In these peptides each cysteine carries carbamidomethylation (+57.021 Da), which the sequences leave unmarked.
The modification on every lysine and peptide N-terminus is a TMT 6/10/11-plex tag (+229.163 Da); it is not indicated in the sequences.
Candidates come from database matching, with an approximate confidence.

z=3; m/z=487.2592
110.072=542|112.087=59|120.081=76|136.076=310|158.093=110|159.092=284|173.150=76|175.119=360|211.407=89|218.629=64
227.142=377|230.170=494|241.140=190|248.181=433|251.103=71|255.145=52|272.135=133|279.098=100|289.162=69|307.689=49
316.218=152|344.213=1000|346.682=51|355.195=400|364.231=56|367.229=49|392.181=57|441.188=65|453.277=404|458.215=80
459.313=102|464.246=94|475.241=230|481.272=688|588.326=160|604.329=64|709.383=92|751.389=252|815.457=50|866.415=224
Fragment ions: 175.119 y_1+ +R, 475.241 y_3+ +HY, 588.326 y_4+ +L, 751.389 y_5+ +Y, 709.383 b_4+, 355.195 b_4++, 158.093 y_1-NH3+, 458.215 y_3-NH3+, 346.682 b_4-NH3++, 110.072 immonium H, 112.087 immonium R-NH3, 136.076 immonium Y, 230.170 tag ion
Candidates: {"QVDHYLHYR": "98%"}
Mods: only the fixed ones; Formula: C64[13C]4H99N18[15N]O17; Calculated monoisotopic mass: 1458.7571 Da; Backbone bonds with an ion: 4 of 8; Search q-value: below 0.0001; Protein match: CHAD domain-containing protein (Synpcc7942_1320, Q31NL9); Residues: 23-31; Species: Synechococcus elongatus; Neutral mass: 1458.756 Da; Order not fixed by the main ion series: Q1-H4, H7-Y8

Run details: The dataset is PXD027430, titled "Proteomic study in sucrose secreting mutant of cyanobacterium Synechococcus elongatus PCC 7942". The sample was taken from Synechococcus elongatus PCC 7942 = FACHB-805. Proteomic analysis of a Synechococcus elongatus PCC 7942 strain engineered for inducible sucrose secretion, to see how sucrose export changes the proteome. Samples were TMT-labelled and pooled, so the single run holds several conditions mixed together. Sample conditions: strain: PCC 7942. Proteolytic enzyme: trypsin. Instrument: Q Exactive HF.